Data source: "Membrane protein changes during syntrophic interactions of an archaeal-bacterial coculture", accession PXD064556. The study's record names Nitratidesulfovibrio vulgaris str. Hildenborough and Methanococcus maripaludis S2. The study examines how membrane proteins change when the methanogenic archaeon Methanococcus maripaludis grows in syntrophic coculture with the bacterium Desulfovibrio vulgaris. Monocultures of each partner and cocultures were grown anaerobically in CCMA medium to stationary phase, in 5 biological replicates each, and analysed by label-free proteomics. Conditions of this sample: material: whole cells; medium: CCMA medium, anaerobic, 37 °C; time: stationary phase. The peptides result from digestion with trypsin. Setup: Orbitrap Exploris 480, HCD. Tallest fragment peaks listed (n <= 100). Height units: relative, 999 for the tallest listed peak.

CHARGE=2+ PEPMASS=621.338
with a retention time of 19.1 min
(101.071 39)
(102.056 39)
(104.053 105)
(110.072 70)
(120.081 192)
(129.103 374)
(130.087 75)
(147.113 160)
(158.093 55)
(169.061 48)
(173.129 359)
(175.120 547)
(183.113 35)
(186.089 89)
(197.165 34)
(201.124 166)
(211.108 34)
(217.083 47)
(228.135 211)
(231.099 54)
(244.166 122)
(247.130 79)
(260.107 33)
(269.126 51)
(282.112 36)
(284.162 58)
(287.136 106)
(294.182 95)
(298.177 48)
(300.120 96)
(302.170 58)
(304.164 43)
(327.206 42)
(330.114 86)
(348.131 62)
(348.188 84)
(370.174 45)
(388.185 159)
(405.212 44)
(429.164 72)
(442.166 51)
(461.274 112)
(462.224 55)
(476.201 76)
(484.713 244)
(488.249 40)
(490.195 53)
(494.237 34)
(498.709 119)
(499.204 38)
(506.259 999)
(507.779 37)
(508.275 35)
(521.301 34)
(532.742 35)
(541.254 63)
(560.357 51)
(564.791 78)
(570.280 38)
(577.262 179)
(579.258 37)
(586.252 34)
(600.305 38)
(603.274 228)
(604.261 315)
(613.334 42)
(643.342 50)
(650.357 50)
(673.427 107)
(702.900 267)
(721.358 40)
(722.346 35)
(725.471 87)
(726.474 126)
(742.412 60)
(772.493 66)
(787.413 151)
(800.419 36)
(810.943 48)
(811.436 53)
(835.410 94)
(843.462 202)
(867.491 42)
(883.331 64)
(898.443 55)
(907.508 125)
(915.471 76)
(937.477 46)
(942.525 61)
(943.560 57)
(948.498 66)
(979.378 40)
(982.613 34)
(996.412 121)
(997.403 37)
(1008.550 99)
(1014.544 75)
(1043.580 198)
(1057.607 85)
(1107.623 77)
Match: INVQHENIFK, probability 99%
Modified residues: none
Formula: C56H88N16O16
Calculated mass: 1240.6564 Da
Explained intensity: 21%
Protein's organism: Methanococcus maripaludis
Observed mass: 1240.661 Da
Peaks accounted for: 129.103 is y1-H2O, 228.135 is b2, 120.081 is immonium F, 147.113 is y1, 787.413 is y6, 294.182 is y2, 835.410 is b7, 564.791 is y9^2, 915.471 is y7, 130.087 is y1-NH3, 1014.544 is y8, 110.072 is immonium H, 948.498 is b8, 898.443 is y7-NH3, 650.357 is y5, 327.206 is b3, 721.358 is b6, 102.056 is immonium E, 101.071 is immonium Q, 507.779 is y8^2, 211.108 is b2-NH3, 521.301 is y4